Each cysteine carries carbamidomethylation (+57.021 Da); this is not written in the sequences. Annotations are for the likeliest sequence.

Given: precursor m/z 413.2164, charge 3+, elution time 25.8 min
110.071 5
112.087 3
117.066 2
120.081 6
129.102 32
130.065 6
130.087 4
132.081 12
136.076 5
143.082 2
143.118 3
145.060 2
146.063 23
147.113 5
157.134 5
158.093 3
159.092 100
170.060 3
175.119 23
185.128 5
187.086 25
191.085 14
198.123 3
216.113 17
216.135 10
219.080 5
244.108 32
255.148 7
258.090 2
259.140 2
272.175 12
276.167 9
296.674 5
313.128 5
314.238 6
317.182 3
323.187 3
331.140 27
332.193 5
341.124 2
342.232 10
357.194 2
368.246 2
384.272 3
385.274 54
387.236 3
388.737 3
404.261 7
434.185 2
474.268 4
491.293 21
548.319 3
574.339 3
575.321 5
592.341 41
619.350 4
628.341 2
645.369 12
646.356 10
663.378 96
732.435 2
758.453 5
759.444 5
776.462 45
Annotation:
- 112.087: imm R-NH3
- 117.066: int SG-CO
- 145.060: int SG
- 157.134: int IA-CO
- 158.093: y1-NH3+
- 159.092: imm W
- 175.119: y1+
- 185.128: int IA
- 191.085: a2+
- 198.123: int SK-H2O
- 216.113: int GW-CO
- 216.135: int SK
- 219.080: b2+
- 244.108: int GW
- 258.090: b3-H2O+
- 259.140: y2-NH3+
- 276.167: y2+
- 296.674: y5++
- 313.128: int SGW-H2O
- 317.182: int TSK
- 323.187: y6-H2O++
- 331.140: int SGW
- 332.193: y6++
- 357.194: int GWI
- 387.236: y3-NH3+
- 388.737: y7++
- 404.261: y3+
- 474.268: y4-NH3+
- 491.293: y4+
- 592.341: y5+
- 645.369: y6-H2O+
- 646.356: y6-NH3+
- 663.378: y6+
- 758.453: y7-H2O+
- 776.462: y7+
Interpretation: MSGWIATSKTR (0.99)
Modifications: none
Share of listed intensity explained: 68%
Cleavages seen: 8 of 10
Neutral mass: 1236.627 Da

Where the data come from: Conditions of this sample: run type: standard. The technique used to fragment the peptides was HCD. Material: synthetic peptides.